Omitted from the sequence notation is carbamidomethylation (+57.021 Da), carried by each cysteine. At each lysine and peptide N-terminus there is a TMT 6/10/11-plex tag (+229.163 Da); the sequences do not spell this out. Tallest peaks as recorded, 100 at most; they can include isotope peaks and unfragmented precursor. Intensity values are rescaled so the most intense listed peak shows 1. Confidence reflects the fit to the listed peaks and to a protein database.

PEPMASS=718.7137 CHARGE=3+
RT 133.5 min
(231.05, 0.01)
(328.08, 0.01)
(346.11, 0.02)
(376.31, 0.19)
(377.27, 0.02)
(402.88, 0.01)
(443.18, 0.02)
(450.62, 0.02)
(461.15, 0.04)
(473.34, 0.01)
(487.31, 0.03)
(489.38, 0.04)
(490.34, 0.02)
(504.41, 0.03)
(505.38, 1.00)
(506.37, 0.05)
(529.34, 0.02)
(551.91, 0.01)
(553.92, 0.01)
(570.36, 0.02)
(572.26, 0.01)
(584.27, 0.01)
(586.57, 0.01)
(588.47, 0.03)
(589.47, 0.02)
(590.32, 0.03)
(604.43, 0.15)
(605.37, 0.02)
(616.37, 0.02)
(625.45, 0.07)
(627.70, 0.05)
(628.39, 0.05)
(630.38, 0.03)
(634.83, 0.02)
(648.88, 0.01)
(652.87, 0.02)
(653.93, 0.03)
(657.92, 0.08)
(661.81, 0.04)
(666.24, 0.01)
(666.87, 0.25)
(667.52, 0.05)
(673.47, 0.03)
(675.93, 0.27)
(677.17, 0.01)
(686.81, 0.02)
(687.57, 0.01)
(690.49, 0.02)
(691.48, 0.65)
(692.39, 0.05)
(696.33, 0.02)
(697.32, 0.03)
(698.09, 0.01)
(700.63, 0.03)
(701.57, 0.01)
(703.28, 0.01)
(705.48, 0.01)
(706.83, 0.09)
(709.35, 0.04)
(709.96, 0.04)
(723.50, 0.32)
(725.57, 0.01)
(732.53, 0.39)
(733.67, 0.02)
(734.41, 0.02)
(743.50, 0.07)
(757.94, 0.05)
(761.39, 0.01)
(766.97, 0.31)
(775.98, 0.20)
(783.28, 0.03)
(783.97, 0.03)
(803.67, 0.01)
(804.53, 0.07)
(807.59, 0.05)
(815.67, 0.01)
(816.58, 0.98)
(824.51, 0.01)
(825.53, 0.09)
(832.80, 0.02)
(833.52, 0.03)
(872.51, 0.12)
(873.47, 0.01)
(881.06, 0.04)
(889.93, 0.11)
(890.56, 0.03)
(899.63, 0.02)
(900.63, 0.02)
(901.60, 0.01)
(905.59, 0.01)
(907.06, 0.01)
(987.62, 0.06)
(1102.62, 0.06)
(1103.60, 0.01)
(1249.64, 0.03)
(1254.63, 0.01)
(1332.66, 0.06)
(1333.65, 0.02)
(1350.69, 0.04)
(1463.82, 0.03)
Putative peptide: ALDTLEDDM(ox)TISVEK
Confidence: near certain
Not ruled out: n/a
Elemental formula: C86[13C]8H158N18[15N]2O34S
Error: +0.6 ppm
Taxon: Homo sapiens
Order taken from the database: A1-T4
Fragment annotation:
376.31	y1
377.27	y1 isotope
487.31	y2-H2O
505.38	y2
506.37	y2 isotope
604.43	y3
605.37	y3 isotope
625.45	b9++
630.38	b4
666.87	b10-H2O++
673.47	y4-H2O
675.93	b10++
691.48	y4
692.39	y4 isotope
706.83	y10++
723.50	b11-H2O++
732.53	b11++
743.50	b5
766.97	b12-H2O++
775.98	b12++
804.53	y5
816.58	b13-H2O++
825.53	b13++
872.51	b6
873.47	b6 isotope
881.06	b14-H2O++
889.93	b14++
987.62	b7
1102.62	b8
1103.60	b8 isotope
1249.64	b9
1332.66	b10-H2O
1333.65	b10-H2O isotope
1350.69	b10
1463.82	b11

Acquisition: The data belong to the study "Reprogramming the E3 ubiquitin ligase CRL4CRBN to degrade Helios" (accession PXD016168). Taxon: Homo sapiens. Conditions of this sample: run type: fraction series; strain: Jurkat; material: cells; health: T-cell acute lymphoblastic leukemia cell line; time: 4 hours; tmt channels: vehicle (DMSO) x3, ALV1 1 µM, ALV2 1 µM; fraction: 13. Digestion protease: trypsin. Spectra were acquired by CID fragmentation; the instrument was Orbitrap Fusion Lumos. Fragment tolerance: 0.5 m/z.